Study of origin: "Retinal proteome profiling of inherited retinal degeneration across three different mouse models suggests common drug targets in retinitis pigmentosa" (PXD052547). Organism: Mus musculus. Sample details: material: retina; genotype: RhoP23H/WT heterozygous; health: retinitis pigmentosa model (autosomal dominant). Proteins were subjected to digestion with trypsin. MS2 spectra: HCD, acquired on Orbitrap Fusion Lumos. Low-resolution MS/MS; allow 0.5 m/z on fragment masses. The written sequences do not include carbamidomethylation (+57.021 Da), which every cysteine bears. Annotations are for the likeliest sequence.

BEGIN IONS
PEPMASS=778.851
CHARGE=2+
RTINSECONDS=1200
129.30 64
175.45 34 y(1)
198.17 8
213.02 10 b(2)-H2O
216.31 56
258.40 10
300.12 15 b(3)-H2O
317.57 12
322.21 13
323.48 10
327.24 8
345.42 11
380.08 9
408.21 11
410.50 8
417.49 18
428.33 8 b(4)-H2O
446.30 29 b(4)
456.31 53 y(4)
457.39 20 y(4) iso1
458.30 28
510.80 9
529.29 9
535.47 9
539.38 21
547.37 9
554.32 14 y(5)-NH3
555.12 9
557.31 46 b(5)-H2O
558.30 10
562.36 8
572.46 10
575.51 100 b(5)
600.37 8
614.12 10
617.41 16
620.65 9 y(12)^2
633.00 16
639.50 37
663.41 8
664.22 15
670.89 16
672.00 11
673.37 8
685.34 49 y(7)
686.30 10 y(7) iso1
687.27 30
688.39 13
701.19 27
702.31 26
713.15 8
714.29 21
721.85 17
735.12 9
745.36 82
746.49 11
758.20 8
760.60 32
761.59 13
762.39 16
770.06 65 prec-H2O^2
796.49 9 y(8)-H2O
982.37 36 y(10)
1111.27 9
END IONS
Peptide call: ETSKEPAEGGDGSHR [99%]
Matched intensity: 38%; Cleavages seen: 6 of 14; Measured neutral mass: 1555.687 Da